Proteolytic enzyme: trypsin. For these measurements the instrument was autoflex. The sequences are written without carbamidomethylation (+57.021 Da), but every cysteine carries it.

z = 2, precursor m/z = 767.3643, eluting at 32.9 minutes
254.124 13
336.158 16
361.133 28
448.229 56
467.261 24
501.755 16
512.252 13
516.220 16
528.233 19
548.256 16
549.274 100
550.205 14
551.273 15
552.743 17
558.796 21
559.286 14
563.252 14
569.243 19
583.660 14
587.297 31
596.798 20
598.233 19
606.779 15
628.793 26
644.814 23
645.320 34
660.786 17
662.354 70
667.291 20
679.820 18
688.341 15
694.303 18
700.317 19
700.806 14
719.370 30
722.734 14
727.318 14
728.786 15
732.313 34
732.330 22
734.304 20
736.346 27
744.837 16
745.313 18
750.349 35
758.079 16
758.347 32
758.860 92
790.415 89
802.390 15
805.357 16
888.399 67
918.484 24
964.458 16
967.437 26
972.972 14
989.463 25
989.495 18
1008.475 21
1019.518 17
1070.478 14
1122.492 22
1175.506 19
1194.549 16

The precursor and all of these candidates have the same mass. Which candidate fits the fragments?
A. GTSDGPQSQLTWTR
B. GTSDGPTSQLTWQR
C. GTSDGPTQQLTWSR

C: GTSDGPTQQLTWSR. Matching b and y ions: 6 for A, 7 for B and 11 for C.

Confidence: 99%
Assigned peaks:
448.229 → y3
549.274 → y4
662.354 → y5
790.415 → y6
918.484 → y7
1019.518 → y8
558.796 → y9^2
587.297 → y10^2
644.814 → y11^2
688.341 → y12^2
361.133 → b4
645.320 → y5-17
501.755 → y8-17^2
679.820 → y12-17^2
598.233 → b7-18
967.437 → b10-18
758.347 → precursor-18^2
758.860 → precursor-17^2